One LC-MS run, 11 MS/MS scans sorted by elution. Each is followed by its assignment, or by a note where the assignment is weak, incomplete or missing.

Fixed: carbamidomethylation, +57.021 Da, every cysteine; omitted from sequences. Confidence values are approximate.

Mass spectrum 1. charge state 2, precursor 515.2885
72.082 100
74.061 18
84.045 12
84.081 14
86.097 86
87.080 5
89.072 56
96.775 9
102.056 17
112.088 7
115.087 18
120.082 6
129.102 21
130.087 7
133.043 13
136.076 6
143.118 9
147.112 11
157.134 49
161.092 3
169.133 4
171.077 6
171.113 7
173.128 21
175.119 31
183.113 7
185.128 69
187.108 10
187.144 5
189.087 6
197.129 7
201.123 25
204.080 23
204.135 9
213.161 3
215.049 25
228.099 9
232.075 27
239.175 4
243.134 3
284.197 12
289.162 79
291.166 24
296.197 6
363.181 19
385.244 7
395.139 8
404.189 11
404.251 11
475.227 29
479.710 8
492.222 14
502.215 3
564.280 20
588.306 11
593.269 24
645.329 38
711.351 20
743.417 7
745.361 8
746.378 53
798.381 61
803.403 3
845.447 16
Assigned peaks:
72.082,immonium V
74.061,immonium T
86.097,immonium L/I
112.088,immonium R-NH3
143.118,internal GI-CO
157.134,a2
171.113,internal GI
173.128,internal VT-CO
175.119,y1
183.113,internal VT-H2O
185.128,b2
201.123,internal VT
213.161,internal LV
284.197,b3
289.162,y2
385.244,b4
404.189,y3
475.227,y4
588.306,y5
645.329,y6
746.378,y7
845.447,y8
Rank 1: ALVTGIAN(+0.98)NR
How sure: 0.95
Lower-ranked matches: none
PTMs: deamidation on N8; Observed mass: 1028.562 Da

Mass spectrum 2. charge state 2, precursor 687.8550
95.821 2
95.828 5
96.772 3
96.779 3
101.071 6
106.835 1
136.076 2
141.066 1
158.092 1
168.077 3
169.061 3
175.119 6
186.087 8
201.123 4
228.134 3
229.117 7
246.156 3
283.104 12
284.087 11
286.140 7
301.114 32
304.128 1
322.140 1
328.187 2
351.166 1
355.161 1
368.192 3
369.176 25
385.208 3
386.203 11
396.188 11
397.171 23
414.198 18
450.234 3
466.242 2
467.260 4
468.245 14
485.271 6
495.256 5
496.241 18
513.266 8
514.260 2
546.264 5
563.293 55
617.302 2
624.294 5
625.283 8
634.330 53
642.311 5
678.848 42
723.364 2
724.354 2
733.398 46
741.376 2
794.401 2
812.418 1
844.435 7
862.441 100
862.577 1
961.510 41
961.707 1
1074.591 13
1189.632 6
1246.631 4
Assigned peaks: no assignments
Rank 1: not identified
Observed mass: 1373.695 Da

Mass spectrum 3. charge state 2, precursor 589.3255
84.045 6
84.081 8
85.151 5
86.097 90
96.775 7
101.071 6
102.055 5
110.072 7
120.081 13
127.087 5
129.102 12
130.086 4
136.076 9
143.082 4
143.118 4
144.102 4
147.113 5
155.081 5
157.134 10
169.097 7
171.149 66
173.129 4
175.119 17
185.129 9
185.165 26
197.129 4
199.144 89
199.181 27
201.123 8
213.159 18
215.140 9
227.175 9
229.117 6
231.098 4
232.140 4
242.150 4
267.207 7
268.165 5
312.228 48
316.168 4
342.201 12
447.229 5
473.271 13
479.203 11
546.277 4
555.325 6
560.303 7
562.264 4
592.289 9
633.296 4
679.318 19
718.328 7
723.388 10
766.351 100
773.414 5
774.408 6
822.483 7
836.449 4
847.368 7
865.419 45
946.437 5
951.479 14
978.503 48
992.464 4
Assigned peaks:
86.097,immonium L/I
171.149,a2
173.129,internal SL-CO
175.119,y1
185.165,internal VL-CO
199.144,b2
201.123,internal SL
213.159,internal VL
232.140,y2
312.228,b3
479.203,y4
592.289,y5
679.318,y6
766.351,y7
865.419,y8
978.503,y9
Rank 1: VVLVSSLCSGR picked at isotope +1
How sure: 0.99
Lower-ranked matches: none
PTMs: only the fixed ones; Observed mass: 1176.636 Da (M+1 peak)

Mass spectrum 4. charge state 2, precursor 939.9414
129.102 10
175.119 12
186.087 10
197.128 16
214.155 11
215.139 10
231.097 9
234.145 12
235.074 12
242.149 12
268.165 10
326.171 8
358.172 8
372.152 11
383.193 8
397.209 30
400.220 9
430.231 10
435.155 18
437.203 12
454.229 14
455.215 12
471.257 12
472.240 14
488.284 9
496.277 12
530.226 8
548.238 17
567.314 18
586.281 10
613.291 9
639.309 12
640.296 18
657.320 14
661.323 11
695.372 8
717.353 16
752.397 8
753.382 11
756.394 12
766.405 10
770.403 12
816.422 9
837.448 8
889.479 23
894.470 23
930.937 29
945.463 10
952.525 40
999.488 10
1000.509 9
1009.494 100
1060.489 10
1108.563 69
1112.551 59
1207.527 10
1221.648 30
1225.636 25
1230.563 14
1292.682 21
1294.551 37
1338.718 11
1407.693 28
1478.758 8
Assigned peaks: no assignments
Rank 1: unknown
Observed mass: 1877.868 Da

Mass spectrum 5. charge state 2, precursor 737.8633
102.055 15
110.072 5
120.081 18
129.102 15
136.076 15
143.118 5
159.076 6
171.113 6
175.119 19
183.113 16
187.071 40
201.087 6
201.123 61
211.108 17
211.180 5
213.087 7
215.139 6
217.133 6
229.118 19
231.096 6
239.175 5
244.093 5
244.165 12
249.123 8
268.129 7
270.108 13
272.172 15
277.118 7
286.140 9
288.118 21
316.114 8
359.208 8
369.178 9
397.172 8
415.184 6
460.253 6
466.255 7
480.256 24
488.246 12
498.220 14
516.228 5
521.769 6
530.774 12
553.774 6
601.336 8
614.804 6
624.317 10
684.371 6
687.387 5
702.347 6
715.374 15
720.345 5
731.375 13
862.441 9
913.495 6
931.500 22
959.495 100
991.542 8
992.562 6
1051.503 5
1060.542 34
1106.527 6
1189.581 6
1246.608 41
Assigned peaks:
102.055,a1
120.081,immonium F
159.076,internal GE-CO
175.119,y1
187.071,internal GE
201.123,a2
211.108,b2-H2O
213.087,internal ET-H2O
229.118,b2
231.096,internal ET
268.129,b3-H2O
270.108,internal GET-H2O
272.172,y2
286.140,b3
288.118,internal GET
359.208,y3
397.172,b4-H2O
415.184,b4
480.256,y8++
488.246,y4
498.220,b5-H2O
516.228,b5
521.769,y9-H2O++
530.774,y9++
601.336,y5
614.804,y11-H2O++
715.374,y6
862.441,y7
959.495,y8
1060.542,y9
1189.581,y10
1246.608,y11
Rank 1: EVGETPFNIT(+27.99)SPR
How sure: 0.75
Lower-ranked matches: EVGETPFNITS(+27.99)PR (0.10)
Positional isomers that this scan does not fully resolve.
Observed mass: 1473.712 Da

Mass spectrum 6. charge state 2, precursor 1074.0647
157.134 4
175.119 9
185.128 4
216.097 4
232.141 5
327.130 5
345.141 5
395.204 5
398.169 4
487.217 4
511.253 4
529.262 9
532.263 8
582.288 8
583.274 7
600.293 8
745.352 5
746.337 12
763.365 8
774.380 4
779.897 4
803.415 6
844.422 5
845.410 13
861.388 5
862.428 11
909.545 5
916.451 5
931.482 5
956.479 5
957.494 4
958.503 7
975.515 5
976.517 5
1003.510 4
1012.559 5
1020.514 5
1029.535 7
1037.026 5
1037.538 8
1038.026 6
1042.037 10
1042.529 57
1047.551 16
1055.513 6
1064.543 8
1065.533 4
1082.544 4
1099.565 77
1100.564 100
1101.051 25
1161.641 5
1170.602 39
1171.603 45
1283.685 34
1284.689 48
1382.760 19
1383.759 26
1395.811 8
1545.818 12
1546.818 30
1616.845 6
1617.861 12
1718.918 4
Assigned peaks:
157.134,a2
175.119,y1
185.128,b2
216.097,internal NT
232.141,y2
327.130,internal ENT-H2O
345.141,internal ENT
395.204,y3
511.253,b5-H2O
529.262,b5
532.263,y4
582.288,b6-H2O
583.274,b6-NH3
600.293,b6
745.352,b7-H2O
746.337,b7-NH3
763.365,b7
803.415,y7
844.422,b8-H2O
845.410,b8-NH3
862.428,b8
931.482,y8
957.494,b18++
975.515,b9
976.517,b9 isotope
1029.535,b10-NH3
1037.538,y19++
1064.543,prec-NH3++
1082.544,y10-NH3
1099.565,y10
1100.564,y10 isotope
1170.602,y11
1171.603,y11 isotope
1283.685,y12
1284.689,y12 isotope
1382.760,y13
1383.759,y13 isotope
1545.818,y14
1546.818,y14 isotope
1616.845,y15
1617.861,y15 isotope
Rank 1: AIENTAYVLAPAQTGLHYGR picked at isotope +2
How sure: 0.99
Lower-ranked matches: none
PTMs: none; Observed mass: 2146.115 Da (M+2 peak)

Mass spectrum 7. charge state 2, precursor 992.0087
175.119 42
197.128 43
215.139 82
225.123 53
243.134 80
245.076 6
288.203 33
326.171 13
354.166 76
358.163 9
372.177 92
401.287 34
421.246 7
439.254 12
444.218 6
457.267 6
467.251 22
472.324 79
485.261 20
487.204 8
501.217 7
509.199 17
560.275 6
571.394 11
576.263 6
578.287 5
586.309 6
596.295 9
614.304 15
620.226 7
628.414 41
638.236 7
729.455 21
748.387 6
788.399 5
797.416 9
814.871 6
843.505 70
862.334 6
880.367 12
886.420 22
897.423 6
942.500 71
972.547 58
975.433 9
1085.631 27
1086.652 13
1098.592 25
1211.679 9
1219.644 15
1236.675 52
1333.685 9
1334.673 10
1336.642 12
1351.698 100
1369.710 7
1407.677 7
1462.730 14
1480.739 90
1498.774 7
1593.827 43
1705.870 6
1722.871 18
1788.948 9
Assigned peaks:
175.119,y1
215.139,a2
225.123,b2-H2O
243.134,b2
245.076,internal ED
288.203,y2
354.166,b3-H2O
358.163,internal LED
372.177,b3
401.287,y3
421.246,y8-H2O++
457.267,a4
467.251,b4-H2O
485.261,b4
487.204,internal ELED
586.309,a5
596.295,b5-H2O
614.304,b5
797.416,y14-H2O++
1236.675,y11-H2O
1351.698,y12-H2O
1369.710,y12
1480.739,y13-H2O
1593.827,y14-H2O
1722.871,y15-H2O
Rank 1: EIELEDH(+15.99)IENTGVSLIR
How sure: 0.35
Lower-ranked matches: something else (0.65)
Observed mass: 1982.003 Da

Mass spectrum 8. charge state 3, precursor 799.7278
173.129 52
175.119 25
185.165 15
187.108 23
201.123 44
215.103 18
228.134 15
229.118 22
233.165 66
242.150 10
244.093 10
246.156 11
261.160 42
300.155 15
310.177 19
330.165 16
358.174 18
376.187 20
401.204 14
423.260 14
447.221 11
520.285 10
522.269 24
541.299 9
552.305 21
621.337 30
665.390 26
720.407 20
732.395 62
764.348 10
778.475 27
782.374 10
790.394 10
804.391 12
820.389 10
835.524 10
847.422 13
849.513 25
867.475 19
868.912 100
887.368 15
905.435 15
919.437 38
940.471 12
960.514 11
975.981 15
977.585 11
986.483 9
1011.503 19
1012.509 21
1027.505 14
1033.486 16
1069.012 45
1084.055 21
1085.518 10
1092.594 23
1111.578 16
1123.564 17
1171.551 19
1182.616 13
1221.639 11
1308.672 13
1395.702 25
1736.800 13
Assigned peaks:
173.129,a2
201.123,b2
300.155,internal EGI
310.177,y2
330.165,b3
401.204,b4
423.260,y3
552.305,y4
665.390,y5
778.475,y6
849.513,y7
887.368,b9
905.435,y16++
1033.486,y19++
1092.594,y9
1221.639,y10
1308.672,y11
1395.702,y12
Rank 1: SIEAANDEGISSEDQALLELYK picked at isotope +2
How sure: 0.99
Lower-ranked matches: none
PTMs: none; Observed mass: 2396.162 Da (M+2 peak)

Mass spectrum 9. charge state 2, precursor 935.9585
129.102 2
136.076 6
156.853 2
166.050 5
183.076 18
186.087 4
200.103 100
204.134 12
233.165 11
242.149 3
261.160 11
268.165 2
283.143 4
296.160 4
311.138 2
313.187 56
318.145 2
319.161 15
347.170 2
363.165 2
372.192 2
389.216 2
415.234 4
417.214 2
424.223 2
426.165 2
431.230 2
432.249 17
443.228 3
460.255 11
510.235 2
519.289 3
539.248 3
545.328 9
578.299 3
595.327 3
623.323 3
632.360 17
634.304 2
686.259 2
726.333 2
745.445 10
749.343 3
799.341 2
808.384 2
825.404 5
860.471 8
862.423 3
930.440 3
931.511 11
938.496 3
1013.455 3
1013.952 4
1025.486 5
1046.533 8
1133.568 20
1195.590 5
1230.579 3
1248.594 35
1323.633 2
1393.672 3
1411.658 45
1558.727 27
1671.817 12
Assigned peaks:
129.102,y1-H2O
136.076,immonium Y
183.076,b2-NH3
200.103,b2
204.134,y2
233.165,internal LF-CO
242.149,internal QL
261.160,internal LF
283.143,internal FY-CO
296.160,b3-NH3
311.138,internal FY
313.187,b3
319.161,y3
389.216,internal QLF
424.223,internal LFY
426.165,internal FYD
432.249,y4
443.228,b4-NH3
460.255,b4
539.248,internal LFYD
545.328,y5
595.327,a5
623.323,b5
632.360,y6
745.445,y7
860.471,y8
931.511,y9
1046.533,y10
1133.568,y11
1230.579,y12-H2O
1248.594,y12
1411.658,y13
1558.727,y14
1671.817,y15
Rank 1: AQLFYDSDADLSLLS(+27.99)GK
How sure: 0.90
Lower-ranked matches: none
PTMs: formylation on S15; Observed mass: 1869.902 Da

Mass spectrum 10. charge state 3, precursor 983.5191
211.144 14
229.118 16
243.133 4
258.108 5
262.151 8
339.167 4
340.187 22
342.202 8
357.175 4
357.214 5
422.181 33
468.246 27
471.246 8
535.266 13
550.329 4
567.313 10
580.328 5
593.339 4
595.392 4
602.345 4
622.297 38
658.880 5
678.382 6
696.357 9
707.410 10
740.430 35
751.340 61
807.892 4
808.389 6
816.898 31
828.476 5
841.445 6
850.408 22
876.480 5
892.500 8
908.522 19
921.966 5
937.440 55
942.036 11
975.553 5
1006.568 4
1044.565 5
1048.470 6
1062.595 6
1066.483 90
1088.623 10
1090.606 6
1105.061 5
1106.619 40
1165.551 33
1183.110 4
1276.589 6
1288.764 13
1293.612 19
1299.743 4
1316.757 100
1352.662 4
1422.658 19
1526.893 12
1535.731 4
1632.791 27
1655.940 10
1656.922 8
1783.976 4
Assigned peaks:
211.144,internal PL
229.118,b2
243.133,internal LE
258.108,internal EQ
262.151,y2
339.167,internal EQV-H2O
340.187,internal PIE
342.202,b3
357.175,internal EQV
422.181,y3
468.246,internal PIEQ
471.246,b4
535.266,y4
567.313,internal PIEQV
622.297,y5
678.382,internal PLPIEQ
696.357,internal PIEQVE
740.430,b6
751.340,y6
807.892,y14-H2O++
808.389,y14-NH3++
816.898,y14++
850.408,y7
908.522,b8
921.966,y16++
937.440,y8
1048.470,y9-H2O
1066.483,y9
1165.551,y10
1276.589,y11-NH3
1293.612,y11
1422.658,y12
1535.731,y13
1632.791,y14
Rank 1: DLLELRPAPVPLPIEQVESVESICSR picked at isotope +2
How sure: 0.90
Lower-ranked matches: none
PTMs: only the fixed ones; Observed mass: 2947.535 Da (M+2 peak)

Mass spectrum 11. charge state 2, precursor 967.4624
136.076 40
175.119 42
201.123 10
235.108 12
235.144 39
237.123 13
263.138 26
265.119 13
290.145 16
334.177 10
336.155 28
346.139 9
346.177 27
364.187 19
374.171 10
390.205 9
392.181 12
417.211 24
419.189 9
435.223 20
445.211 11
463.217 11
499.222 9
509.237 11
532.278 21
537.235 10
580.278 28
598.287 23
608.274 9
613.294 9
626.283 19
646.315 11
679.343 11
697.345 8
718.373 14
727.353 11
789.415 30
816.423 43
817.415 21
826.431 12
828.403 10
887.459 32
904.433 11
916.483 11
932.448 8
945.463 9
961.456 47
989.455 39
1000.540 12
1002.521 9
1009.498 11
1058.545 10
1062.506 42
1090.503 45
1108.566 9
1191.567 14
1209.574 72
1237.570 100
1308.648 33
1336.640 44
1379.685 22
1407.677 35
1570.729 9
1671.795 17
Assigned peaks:
136.076,immonium Y
175.119,y1
201.123,internal VT
235.108,internal YA
235.144,a2
237.123,internal TY-CO
263.138,b2
265.119,internal TY
290.145,y2
334.177,internal YAV
336.155,internal TYA
346.177,b3-H2O
364.187,b3
419.189,y3
435.223,internal VTYA
509.237,b4-H2O
532.278,y4
537.235,y10-NH3++
580.278,b5-H2O
598.287,b5
679.343,b6-H2O
718.373,y6
789.415,y7
904.433,y8
961.456,y9
1090.503,y10
1237.570,y11
1336.640,y12
1407.677,y13
1570.729,y14
1671.795,y15
Rank 1: YVTYAVFT(+27.99)GDASVLEDR
How sure: 0.80
Lower-ranked matches: something else (0.20)
Observed mass: 1932.910 Da

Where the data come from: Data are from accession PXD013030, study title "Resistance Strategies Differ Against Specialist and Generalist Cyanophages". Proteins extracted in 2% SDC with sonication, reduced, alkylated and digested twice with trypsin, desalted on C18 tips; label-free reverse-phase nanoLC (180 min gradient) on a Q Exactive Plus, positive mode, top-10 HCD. Experimental condition: organism: Synechococcus; treatment: cyanophage infection. Digestion was done with trypsin. Fragmentation | HCD.